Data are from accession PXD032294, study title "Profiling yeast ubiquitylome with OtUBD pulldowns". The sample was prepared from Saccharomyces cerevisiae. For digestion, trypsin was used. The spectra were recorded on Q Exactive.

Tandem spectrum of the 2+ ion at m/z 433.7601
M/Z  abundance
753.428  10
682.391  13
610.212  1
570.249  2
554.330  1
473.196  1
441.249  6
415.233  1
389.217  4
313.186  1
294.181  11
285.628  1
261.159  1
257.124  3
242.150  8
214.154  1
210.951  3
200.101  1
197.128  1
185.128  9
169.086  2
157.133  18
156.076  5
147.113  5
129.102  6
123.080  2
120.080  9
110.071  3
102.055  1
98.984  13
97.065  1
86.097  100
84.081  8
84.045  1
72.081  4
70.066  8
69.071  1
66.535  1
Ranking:
* LAGALFFK, 99%
Mods: none
Molecular formula: C44H67N9O9
Calculated mass: 865.5062 Da
Mass error: -0.6 ppm
Cleavages seen: 7 of 7
From protein: Importin alpha re-exporter (CSE1, P33307)
Observed mass: 865.506 Da
Order taken from the database: none
Peak annotations:
84.081	imm. K-NH3
86.097	imm. L/I
120.080	imm. F
129.102	y(1)-H2O
147.113	y(1)
157.133	a(2)
185.128	b(2)
200.101	internal AGA
214.154	a(3)
242.150	b(3)
261.159	internal LF
294.181	y(2)
313.186	b(4)
389.217	internal GALF
441.249	y(3)
554.330	y(4)
682.391	y(6)
753.428	y(7)